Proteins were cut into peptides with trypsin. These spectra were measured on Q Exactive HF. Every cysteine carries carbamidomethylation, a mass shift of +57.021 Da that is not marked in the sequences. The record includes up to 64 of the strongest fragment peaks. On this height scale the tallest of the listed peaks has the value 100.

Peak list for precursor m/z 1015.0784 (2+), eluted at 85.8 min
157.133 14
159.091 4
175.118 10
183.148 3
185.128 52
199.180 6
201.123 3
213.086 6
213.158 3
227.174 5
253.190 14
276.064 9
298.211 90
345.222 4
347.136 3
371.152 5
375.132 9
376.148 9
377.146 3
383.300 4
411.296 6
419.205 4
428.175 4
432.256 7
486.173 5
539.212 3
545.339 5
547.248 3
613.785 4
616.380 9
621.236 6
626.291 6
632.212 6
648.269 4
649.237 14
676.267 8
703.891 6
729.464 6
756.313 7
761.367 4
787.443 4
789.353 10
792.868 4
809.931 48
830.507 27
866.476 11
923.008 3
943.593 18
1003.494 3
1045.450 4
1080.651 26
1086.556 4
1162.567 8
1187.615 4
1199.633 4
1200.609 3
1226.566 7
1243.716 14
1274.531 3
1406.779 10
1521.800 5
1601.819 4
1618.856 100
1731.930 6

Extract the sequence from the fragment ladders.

Precursor m/z 1015.0784 at 2+ works out to 2028.142 Da neutral mass.

y series, read from the C-terminus, starting from water plus a proton (19.018):
y1 175.118: +156.100 = R
y3 345.222: +170.104 = a gap that may be A + V, or G + L/I (this step gives no order)
y4 432.256: +87.034 = S
y5 545.339: +113.083 = L/I
y6 616.380: +71.041 = A
y7 729.464: +113.084 = L/I
y8 830.507: +101.043 = T
y9 943.593: +113.086 = L/I
y10 1080.651: +137.058 = H
y11 1243.716: +163.065 = Y
y12 1406.779: +163.063 = Y
y13 1521.800: +115.021 = D
y14 1618.856: +97.056 = P
y15 1731.930: +113.074 = L/I
From the end of the y ladder to the whole peptide (MH+): 297.22 = a gap, left open

Series: b; read from: N-terminus; start: a proton (1.007):
b2 185.128: +184.121 = a gap that may be A + L/I (this step gives no order)
b3 298.211: +113.083 = L/I
b4 411.296: +113.085 = L/I
b ion 1086.556: +675.260 = a gap, left open
b ion 1199.633: +113.077 = L/I

What the steps support is (184.121 Da)LLPDYYHLTLALS(170.104 Da)R; they leave the rest open. Mass does not tell L from I, so L stands for either.

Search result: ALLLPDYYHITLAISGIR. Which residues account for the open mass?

- AL: calculated 184.121, observed 184.121
- GI: calculated 170.106, observed 170.104
Whole peptide: calculated 2028.141 Da, measured 2028.142.

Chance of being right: 0.99
Fragment assignments:
1618.856,y(14)
298.211,b(3)
185.128,b(2)
809.931,y(14)++
830.507,y(8)
1080.651,y(10)
943.593,y(9)
1243.716,y(11)
157.133,a(2)
866.476,y(15)++
1406.779,y(12)
175.118,y(1)
789.353,internal PDYYHI
616.380,y(6)
376.148,internal PDY
676.267,internal PDYYH
432.256,y(4)
213.086,internal PD
411.296,b(4)
1731.930,y(15)
199.180,internal LL-CO
729.464,y(7)
703.891,y(12)++
545.339,y(5)
1521.800,y(13)
227.174,internal LL
1086.556,b(9)
383.300,a(4)
345.222,y(3)
1199.633,b(10)
1601.819,y(14)-NH3
539.212,internal PDYY
923.008,y(16)++
201.123,internal IS